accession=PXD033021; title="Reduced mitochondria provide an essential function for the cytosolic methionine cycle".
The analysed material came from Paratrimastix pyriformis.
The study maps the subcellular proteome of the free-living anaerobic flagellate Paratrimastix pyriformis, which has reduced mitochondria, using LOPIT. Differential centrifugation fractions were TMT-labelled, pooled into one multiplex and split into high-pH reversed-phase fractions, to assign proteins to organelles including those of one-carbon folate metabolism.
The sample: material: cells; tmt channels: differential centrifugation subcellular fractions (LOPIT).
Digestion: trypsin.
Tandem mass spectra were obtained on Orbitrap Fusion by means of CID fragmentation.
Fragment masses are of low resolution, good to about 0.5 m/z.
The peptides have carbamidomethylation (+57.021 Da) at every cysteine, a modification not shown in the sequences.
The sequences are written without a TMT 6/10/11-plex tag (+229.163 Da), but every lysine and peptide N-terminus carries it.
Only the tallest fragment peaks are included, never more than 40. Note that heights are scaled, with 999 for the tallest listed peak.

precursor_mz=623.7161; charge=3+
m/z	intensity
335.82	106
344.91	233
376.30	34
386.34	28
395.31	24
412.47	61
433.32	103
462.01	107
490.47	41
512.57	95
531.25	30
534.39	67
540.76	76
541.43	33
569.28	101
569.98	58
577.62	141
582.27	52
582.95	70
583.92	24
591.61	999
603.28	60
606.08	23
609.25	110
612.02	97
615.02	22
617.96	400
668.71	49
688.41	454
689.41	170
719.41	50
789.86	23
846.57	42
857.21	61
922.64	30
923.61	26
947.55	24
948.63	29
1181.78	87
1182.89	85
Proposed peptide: RPNILVTGTPGTGK
Confidence: 99%
Mods: only the fixed ones; Chemical formula: C77[13C]8H147N21[15N]2O23; Monoisotopic mass: 1868.1249 Da; Error: +0.8 ppm; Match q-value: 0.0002; Precursor neutral mass: 1868.126 Da; Order not shown by the fragments: P2-L5, P10-G11
Ions assigned:
| m/z | ion |
|---|---|
| 344.91 | y5 2+ |
| 376.30 | y1 |
| 386.34 | b1 |
| 395.31 | y6 2+ |
| 412.47 | b5 2+ |
| 433.32 | y2 |
| 462.01 | b6 2+ |
| 512.57 | b7 2+ |
| 534.39 | y3 |
| 569.28 | a3 |
| 591.61 | b9 2+ |
| 617.96 | parent-H2O 3+ |
| 668.71 | b11 2+ |
| 688.41 | y5 |
| 689.41 | y5 M+1 |
| 846.57 | y7 |
| 922.64 | b6 |
| 947.55 | y8 |
| 1181.78 | b9 |